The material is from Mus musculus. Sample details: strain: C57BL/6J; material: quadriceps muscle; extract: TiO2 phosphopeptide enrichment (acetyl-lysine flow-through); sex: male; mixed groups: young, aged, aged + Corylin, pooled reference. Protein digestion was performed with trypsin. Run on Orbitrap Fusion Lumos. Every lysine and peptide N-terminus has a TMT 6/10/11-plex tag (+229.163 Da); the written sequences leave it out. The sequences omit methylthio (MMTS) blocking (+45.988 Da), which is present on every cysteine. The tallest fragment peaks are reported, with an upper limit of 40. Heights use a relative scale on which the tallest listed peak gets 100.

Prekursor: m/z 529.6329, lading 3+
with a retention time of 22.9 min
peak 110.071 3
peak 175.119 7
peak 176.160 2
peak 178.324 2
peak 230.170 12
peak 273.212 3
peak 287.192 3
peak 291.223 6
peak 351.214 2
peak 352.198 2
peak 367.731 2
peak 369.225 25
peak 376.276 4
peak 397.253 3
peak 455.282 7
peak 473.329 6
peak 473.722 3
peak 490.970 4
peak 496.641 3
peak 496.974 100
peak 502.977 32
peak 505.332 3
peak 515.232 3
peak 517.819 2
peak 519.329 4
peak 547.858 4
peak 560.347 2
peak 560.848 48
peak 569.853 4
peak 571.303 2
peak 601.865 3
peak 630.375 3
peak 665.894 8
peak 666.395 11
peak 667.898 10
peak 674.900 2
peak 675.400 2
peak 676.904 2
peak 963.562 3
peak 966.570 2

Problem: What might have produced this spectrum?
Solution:
1) GPAPQKT[Phospho]PPR - high, 99%

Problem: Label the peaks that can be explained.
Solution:
175.12: y1+
369.23: y3+
287.19: b1+
455.28: b3+
519.33: b6++
351.21: y3-H2O+
352.20: y3-NH3+
517.82: y7-H3PO4++
601.87: y9-H3PO4++
560.85: b7-H3PO4++
496.97: parent-H3PO4+++
230.17: intact tag

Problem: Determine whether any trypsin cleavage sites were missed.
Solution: 1 skipped, after K6.